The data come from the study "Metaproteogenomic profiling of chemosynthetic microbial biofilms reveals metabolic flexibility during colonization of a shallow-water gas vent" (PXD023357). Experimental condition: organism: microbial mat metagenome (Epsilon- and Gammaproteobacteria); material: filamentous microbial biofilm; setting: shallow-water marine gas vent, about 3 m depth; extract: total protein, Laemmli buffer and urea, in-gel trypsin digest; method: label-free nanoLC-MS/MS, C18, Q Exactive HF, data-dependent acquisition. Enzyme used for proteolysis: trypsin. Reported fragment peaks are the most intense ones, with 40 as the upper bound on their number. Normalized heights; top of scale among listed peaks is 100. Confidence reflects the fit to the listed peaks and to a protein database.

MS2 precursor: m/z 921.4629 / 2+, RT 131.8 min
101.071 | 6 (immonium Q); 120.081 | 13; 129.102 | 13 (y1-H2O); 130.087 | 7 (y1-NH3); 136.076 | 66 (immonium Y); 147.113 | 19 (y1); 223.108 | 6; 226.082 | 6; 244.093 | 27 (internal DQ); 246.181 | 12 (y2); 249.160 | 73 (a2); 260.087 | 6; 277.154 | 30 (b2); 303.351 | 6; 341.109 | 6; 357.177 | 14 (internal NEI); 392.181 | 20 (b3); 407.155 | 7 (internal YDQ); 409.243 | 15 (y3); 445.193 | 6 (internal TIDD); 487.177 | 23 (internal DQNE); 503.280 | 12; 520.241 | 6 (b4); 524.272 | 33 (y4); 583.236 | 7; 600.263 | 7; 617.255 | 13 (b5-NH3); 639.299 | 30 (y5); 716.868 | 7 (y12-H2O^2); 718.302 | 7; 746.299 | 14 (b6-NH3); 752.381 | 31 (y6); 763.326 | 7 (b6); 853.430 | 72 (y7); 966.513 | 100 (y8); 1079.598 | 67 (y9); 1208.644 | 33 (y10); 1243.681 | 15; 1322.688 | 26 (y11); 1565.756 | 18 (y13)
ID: LYDQNEILTIDDYVK (near certain, 99%)
Intensity explained: 90%; Backbone bonds with an ion: 13 of 14; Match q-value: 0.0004; Measured neutral mass: 1840.911 Da; Stretches of unproven order: L1-Y2